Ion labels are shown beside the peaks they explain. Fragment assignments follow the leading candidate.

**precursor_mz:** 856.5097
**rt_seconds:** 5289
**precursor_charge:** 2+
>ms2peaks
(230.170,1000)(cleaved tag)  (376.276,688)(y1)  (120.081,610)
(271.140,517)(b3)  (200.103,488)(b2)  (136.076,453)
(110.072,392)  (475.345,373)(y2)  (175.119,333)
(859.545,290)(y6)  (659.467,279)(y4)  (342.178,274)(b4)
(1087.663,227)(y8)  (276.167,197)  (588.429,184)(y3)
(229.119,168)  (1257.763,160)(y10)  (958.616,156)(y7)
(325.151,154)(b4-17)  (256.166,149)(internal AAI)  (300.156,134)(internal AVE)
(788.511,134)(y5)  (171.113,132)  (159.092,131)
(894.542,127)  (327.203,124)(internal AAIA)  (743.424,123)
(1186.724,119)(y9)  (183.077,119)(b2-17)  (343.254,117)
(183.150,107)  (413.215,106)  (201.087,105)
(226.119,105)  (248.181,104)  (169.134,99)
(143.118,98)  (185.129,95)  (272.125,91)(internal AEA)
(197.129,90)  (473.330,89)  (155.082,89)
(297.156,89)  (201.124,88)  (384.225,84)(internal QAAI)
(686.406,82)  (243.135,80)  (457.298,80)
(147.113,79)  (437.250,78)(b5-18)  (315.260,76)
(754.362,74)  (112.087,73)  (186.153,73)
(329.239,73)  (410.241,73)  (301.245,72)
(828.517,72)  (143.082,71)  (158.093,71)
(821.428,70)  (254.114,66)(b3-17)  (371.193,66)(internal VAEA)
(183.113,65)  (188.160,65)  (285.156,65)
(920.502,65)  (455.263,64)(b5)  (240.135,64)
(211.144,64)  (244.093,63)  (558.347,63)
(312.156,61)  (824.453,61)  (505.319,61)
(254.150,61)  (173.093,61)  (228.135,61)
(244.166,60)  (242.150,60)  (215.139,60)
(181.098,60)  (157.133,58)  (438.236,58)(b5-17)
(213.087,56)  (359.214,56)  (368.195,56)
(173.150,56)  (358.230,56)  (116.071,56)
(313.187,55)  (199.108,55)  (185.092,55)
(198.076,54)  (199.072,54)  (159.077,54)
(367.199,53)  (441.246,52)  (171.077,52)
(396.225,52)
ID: AQAAIAVEVAEALVK[TMT6plex], high, 99%
Modifications: a TMT 6/10/11-plex tag on K15; Elemental formula: C74[13C]4H135N18[15N]O23; Calculated monoisotopic mass: 1711.0083 Da; Precursor error: -2.0 ppm; Share of listed intensity explained: 46%; Backbone bonds with an ion: 13 of 14; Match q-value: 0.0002; Source protein: ATP synthase F(1) complex subunit delta, mitochondrial (ATPsyndelta, Q9W2X6); Residues: 140-154; Protein's organism: Drosophila melanogaster; Neutral mass: 1711.005 Da; Order not fixed by the main ion series: A1-Q2

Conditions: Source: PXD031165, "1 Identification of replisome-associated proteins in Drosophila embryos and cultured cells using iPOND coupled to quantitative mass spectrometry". The specimen is from Drosophila melanogaster. iPOND (isolation of proteins on nascent DNA) coupled to TMT quantitative proteomics was used to identify replication fork-associated proteins in post-MZT Drosophila embryos and cultured S2 cells. EdU pulse-labelled samples were compared with thymidine chase controls across biological replicates multiplexed in one TMT experiment per system. Sample conditions: extract: iPOND streptavidin pull-down of EdU-labelled nascent chromatin; multiplexed conditions: EdU pulse and thymidine chase replicates. Digestion of the proteins employed trypsin. Fragmentation type: HCD.